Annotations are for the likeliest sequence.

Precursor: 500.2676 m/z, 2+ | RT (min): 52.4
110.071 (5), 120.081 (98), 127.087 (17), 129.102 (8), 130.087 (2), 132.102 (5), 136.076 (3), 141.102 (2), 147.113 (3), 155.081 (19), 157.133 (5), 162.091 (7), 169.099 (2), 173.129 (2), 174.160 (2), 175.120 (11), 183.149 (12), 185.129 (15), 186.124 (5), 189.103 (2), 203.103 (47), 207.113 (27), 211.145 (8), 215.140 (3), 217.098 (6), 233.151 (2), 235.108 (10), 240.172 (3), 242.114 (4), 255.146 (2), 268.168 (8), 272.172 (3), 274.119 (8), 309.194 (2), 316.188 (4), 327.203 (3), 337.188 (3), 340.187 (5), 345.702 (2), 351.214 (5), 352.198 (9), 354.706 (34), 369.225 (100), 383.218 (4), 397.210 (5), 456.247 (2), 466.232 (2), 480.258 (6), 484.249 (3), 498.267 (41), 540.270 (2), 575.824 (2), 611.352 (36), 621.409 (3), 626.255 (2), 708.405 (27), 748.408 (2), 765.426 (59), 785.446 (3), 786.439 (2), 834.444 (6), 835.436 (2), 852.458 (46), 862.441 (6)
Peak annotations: 175.120 -> y1 +R | 272.172 -> y2 +P | 369.225 -> y3 +P | 498.267 -> y4 +E | 611.352 -> y5 +L | 708.405 -> y6 +P | 354.706 -> y6^2+ | 765.426 -> y7 +G | 383.218 -> y7^2+ | 852.458 -> y8 +S | 235.108 -> b2 +FS | 255.146 -> y2-NH3 | 351.214 -> y3-H2O | 352.198 -> y3-NH3 | 480.258 -> y4-H2O | 345.702 -> y6-H2O^2+ | 834.444 -> y8-H2O | 835.436 -> y8-NH3 | 217.098 -> b2-H2O | 274.119 -> b3-H2O | 207.113 -> a2 | 127.087 -> internal-GP-CO | 155.081 -> internal-GP | 183.149 -> internal-PL-CO | 211.145 -> internal-PL | 242.114 -> internal-SGP | 268.168 -> internal-GPL | 340.187 -> internal-PLE | 397.210 -> internal-GPLE | 120.081 -> imm F
Ranked matches:
1. FSGPLEPPR (very high, 99%)
PTMs: none
Molecular formula: C46H70N12O13
Calculated mass: 998.5185 Da
Bond coverage: 8 of 8
Neutral mass: 998.521 Da
Order taken from the database: none

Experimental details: Taxonomy: Danio rerio. Sample details: material: gut; genotype: wild type. Proteolysis was carried out with trypsin. Peptides were fragmented with HCD and the spectra were recorded on Orbitrap Exploris 480.